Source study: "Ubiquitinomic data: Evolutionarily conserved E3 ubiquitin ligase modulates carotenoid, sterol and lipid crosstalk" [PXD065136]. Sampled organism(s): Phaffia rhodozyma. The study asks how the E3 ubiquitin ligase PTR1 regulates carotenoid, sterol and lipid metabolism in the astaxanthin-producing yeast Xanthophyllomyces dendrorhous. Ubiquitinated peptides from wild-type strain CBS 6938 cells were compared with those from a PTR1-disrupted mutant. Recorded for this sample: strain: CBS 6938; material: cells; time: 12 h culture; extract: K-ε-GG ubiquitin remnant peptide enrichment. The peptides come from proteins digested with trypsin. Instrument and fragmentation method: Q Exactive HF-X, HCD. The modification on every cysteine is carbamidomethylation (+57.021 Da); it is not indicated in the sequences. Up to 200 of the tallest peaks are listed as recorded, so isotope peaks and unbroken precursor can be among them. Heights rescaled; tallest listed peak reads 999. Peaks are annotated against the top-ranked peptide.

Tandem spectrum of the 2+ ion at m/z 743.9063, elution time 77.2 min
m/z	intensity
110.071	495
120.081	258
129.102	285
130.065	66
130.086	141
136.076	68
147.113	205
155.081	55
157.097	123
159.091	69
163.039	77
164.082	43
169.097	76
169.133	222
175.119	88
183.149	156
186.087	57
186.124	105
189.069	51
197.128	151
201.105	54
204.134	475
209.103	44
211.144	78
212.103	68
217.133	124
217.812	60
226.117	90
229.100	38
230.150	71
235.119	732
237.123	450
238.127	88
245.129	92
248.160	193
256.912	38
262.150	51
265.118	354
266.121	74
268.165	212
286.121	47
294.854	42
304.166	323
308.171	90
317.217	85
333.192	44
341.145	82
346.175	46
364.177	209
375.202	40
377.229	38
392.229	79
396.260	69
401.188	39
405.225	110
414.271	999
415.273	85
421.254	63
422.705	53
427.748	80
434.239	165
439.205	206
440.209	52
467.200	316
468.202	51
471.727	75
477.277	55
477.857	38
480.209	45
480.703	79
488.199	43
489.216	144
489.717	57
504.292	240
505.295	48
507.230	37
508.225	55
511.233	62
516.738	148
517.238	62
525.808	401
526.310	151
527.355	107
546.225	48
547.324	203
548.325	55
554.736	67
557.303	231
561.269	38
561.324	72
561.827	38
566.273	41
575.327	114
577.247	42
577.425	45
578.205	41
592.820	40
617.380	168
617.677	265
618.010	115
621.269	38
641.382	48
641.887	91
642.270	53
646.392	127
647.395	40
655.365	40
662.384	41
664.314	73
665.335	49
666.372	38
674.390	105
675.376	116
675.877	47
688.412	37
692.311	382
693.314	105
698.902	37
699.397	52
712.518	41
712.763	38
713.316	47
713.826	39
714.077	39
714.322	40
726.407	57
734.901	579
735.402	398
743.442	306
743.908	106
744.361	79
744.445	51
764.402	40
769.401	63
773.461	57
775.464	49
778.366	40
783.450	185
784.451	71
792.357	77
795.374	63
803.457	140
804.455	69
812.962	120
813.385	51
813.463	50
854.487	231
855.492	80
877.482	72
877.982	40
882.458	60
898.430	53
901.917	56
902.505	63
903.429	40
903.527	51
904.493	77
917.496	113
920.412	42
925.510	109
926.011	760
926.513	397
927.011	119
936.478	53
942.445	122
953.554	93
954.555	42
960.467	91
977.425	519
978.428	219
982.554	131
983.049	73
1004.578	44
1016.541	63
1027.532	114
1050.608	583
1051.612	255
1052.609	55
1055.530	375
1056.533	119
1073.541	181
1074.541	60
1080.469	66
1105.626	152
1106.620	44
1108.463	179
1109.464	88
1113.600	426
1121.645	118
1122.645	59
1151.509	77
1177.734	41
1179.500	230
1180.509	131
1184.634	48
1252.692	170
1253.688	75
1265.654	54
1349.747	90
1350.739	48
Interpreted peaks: 147.11 y1 +K, 204.13 y2 +G, 317.22 y3 +L, 414.27 y4 +P, 527.36 y5 +L, 775.46 y7 +TF, 903.53 y8 +Q, 1004.58 y9 +T, 1105.63 y10 +T, 1252.69 y11 +F, 1349.75 y12 +P, 675.38 y12 2+, 235.12 b2 +HP, 813.39 b7, 1073.54 b9 +FL, 129.10 y1-H2O, 130.09 y1-NH3, 186.12 y2-H2O, 396.26 y4-H2O, 666.37 y12-H2O 2+, 364.18 b3-H2O, 566.27 b5-H2O, 795.37 b7-H2O, 942.45 b8-H2O, 471.73 b8-H2O 2+, 1055.53 b9-H2O, 734.90 precursor-H2O 2+, 743.91 precursor 2+, 268.17 internal PLG, 346.18 internal PFT, 110.07 imm(H), 120.08 imm(F), 415.27 y4 13C, 675.88 y12 2+ 13C, 735.40 precursor-H2O 2+ 13C, 1056.53 b9-H2O 13C, 1074.54 b9 13C, 1253.69 y11 13C, 1350.74 y12 13C
Best hit: HPFTTQTFLPLGK, almost certain
Precursor mass error: +0.0 ppm
Bond coverage: 12 of 12
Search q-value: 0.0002
Source protein: Allantoicase (A0A0F7SUX7)
Position in protein: 466-478
Species: Phaffia rhodozyma
Neutral mass: 1485.798 Da
Looks chimeric with: ANSGHPGAPMGMAPVAHVLWTK/3 at m/z 743.71, with 186.09 b2, 248.16 y2, 434.24 y3, 467.20 b5, 547.32 y4, 621.27 b7, 646.39 y5, 692.31 b8, 783.45 y6, 854.49 y7, 953.55 y8, 977.43 b11, 1050.61 y9, 1108.46 b12, 1121.65 y10, 1179.50 b13